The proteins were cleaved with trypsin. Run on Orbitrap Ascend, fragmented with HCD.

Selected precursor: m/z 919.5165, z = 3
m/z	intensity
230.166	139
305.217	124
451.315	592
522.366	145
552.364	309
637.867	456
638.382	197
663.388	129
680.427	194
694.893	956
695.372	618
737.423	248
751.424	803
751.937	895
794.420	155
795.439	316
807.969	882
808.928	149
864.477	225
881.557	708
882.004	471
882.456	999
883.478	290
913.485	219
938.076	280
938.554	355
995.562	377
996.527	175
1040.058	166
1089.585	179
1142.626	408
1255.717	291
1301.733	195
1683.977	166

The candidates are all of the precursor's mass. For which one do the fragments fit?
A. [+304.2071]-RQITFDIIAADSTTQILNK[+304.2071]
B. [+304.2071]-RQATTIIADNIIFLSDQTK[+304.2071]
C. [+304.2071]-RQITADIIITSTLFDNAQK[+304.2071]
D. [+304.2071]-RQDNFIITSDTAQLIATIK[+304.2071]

Chosen: B ([+304.2071]-RQATTIIADNIIFLSDQTK[+304.2071]).

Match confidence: 0.90
Ion assignments: 451.32 = y1, 552.36 = y2, 637.87 = b9^2+, 663.39 = y3-NH3, 680.43 = y3, 694.89 = b10^2+, 751.42 = b11^2+, 795.44 = y4, 807.97 = b12^2+, 864.48 = y5-H2O, 995.56 = y6, 1142.63 = y7, 1255.72 = y8